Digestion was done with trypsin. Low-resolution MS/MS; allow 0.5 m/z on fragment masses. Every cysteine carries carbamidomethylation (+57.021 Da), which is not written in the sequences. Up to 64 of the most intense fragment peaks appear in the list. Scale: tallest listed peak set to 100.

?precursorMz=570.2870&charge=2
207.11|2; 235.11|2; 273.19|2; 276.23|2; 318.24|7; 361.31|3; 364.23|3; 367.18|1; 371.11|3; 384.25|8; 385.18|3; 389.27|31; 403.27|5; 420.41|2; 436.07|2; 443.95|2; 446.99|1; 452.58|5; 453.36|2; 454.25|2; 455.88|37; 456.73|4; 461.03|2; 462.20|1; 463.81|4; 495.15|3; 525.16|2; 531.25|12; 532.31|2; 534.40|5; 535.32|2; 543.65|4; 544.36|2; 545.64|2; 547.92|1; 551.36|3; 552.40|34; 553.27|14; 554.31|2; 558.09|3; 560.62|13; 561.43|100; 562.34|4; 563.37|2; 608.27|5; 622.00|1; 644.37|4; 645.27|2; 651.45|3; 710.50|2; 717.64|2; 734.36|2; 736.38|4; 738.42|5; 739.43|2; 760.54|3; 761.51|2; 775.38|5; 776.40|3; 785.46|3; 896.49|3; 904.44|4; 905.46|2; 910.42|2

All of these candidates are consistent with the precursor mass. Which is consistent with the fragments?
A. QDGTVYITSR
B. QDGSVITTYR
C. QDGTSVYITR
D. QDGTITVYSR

Select C (QDGTSVYITR). Looking at matched b and y ions, we get 3 for A, 2 for B, 7 for C and 3 for D.

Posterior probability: 0.99
Annotated peaks: 276.23 (y2); 389.27 (y3); 552.40 (y4); 651.45 (y5); 738.42 (y6); 896.49 (y8); 534.40 (y4-H2O); 384.25 (b4-H2O); 734.36 (b7-NH3); 273.19 (a3); 561.43 (precursor-H2O^2); 553.27 (y4+i); 739.43 (y6+i)